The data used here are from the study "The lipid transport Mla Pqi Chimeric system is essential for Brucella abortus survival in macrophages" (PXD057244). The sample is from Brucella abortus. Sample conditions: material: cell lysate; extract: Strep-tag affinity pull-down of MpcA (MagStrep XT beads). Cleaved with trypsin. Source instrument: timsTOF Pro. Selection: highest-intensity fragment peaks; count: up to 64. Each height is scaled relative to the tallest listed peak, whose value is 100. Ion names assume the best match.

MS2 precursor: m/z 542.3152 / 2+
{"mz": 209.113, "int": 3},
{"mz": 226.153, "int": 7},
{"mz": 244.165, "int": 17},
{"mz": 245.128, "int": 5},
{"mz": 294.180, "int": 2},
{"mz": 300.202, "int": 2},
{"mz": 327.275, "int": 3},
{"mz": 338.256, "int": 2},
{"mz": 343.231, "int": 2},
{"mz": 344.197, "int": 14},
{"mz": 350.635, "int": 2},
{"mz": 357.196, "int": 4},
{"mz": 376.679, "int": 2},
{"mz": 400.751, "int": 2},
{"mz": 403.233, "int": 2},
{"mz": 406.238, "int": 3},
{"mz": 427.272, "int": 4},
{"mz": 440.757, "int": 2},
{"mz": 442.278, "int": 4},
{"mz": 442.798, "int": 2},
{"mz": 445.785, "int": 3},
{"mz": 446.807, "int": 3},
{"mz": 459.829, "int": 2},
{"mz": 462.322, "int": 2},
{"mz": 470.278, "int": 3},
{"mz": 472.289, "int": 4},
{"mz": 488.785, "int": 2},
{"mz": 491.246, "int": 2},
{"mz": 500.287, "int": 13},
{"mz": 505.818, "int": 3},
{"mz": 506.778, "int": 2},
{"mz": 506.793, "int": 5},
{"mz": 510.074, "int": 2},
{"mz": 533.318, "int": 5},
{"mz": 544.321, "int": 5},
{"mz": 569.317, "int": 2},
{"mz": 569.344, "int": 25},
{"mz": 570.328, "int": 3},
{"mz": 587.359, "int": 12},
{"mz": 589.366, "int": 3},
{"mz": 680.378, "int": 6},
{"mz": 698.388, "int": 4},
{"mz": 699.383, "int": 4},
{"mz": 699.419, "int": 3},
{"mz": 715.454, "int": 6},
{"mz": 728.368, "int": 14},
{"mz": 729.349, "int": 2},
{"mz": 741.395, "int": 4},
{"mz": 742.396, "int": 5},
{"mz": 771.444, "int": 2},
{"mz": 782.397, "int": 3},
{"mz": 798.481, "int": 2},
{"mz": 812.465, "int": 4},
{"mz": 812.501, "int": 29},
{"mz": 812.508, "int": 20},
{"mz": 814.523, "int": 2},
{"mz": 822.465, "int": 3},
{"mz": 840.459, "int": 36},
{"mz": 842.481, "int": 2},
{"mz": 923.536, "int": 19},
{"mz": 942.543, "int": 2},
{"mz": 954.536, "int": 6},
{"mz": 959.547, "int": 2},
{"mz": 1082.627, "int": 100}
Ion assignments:
244.165: y2 +PK
343.231: y3 +V
587.359: y5 +PF
294.180: y5^2+
715.454: y6 +K
812.501: y7 +P
506.793: y9^2+ +AE
741.395: b7
840.459: b8 +V
226.153: y2-18
472.289: y4-18
570.328: y5-17
923.536: y8-18
812.465: a8
344.197: internal-PFV
470.278: internal-PKPF
569.344: internal-PKPFV
Rank 1: AAEPKPFVPK
Match probability: 99%
PTMs: none
Chemical formula: C52H82N12O13
Precursor error: +3.1 ppm
Share of listed intensity explained: 41%
Bond coverage: 6 of 9
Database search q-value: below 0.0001
From protein: Endolytic murein transglycosylase (mltG, Q57EQ5)
Protein positions: 32-41
Neutral mass: 1082.616 Da
Stretches of unproven order: A2-E3, P6-F7, P9-K10